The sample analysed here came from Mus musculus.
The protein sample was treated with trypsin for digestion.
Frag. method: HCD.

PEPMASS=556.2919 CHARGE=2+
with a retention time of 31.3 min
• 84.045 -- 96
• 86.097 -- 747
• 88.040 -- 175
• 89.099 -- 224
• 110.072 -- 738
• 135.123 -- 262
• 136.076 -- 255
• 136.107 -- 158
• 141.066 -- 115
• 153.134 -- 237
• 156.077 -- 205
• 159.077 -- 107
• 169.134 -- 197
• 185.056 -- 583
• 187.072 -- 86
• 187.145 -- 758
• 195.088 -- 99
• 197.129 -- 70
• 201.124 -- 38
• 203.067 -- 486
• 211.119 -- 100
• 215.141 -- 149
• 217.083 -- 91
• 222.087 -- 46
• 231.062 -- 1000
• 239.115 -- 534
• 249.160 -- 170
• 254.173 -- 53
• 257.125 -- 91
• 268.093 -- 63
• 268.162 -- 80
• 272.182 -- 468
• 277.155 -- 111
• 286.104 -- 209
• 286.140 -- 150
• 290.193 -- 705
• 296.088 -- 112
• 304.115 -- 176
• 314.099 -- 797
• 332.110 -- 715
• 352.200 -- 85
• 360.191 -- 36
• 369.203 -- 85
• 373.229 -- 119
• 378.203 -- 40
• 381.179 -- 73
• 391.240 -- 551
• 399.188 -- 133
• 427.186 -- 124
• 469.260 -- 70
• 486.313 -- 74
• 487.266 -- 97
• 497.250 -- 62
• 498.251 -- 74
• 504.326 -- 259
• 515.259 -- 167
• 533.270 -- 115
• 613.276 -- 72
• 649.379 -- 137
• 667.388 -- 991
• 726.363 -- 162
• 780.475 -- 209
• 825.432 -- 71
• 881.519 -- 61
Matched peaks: immonium L/I (86.097), a1 (88.040), immonium H (110.072), y1-H2O (135.123), immonium Y (136.076), y1-NH3 (136.107), y1 (153.134), int TI-CO (187.145), int TI-H2O (197.129), a2 (203.067), int TH-CO (211.119), int TI (215.141), int DT (217.083), b2 (231.062), int TH (239.115), int IY-CO (249.160), y2-H2O (272.182), int IY (277.155), y2 (290.193), a3 (304.115), b3-H2O (314.099), b3 (332.110), int LTH (352.200), int TIY-H2O (360.191), y3-H2O (373.229), int TIY (378.203), y3 (391.240), b4-H2O (427.186), y4-H2O (486.313), y4 (504.326), int YLTH (515.259), y5-H2O (649.379), y5 (667.388), y6 (780.475), y7 (881.519)
Possible sequences:
1) DDTIYLTHK(+6): 0.99
Modifications: a heavy SILAC label on K9; Molecular formula: C43[13C]6H76N12O17; Theoretical neutral mass: 1110.5653 Da; Mass error: +3.6 ppm; Intensity explained: 77%; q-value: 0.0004